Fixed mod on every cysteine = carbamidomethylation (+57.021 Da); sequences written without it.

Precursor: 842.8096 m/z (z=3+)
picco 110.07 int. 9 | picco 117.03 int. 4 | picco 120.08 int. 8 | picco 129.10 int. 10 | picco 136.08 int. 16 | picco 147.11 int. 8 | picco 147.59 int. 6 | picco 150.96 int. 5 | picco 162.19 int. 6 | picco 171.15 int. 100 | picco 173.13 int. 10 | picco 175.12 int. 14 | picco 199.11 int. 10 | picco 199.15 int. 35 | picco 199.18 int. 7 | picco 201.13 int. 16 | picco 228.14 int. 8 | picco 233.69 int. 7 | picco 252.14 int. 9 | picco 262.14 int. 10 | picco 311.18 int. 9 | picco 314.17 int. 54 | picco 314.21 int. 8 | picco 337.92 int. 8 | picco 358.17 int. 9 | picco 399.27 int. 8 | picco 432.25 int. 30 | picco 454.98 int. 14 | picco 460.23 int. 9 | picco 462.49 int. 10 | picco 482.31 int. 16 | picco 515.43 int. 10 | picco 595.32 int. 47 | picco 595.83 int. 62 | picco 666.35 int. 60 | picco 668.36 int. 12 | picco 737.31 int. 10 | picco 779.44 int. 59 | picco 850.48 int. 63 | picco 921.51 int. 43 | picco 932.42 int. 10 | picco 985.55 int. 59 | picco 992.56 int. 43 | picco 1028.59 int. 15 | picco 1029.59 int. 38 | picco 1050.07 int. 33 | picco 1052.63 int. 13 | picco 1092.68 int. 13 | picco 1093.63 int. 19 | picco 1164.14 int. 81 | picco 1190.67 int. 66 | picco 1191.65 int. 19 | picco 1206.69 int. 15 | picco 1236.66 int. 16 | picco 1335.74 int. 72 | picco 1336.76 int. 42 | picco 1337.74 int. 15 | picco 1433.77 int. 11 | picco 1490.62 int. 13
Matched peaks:
ion	m/z
y1 +K	147.11
y2 +D	262.14
y4 +GL	432.25
y5 +Y	595.32
y6 +A	666.35
y7 +I	779.44
y8 +A	850.48
y9 +A	921.51
y10 +A	992.56
y12++ +PT	595.83
b23++	1190.67
y1-H2O	129.10
b9-NH3++	482.31
immonium Y	136.08
Peptide candidates: {"ITGLNVLRIINEPTAAAIAYGLDK": 0.90}
Modified residues: none
Molecular formula: C114H192N30O34
Monoisotopic mass: 2525.4217 Da
Cleavages seen: 10 of 23
Taxon: Homo sapiens
Neutral mass: 2525.407 Da

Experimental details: The specimen is from Homo sapiens. Peptides were fragmented with HCD.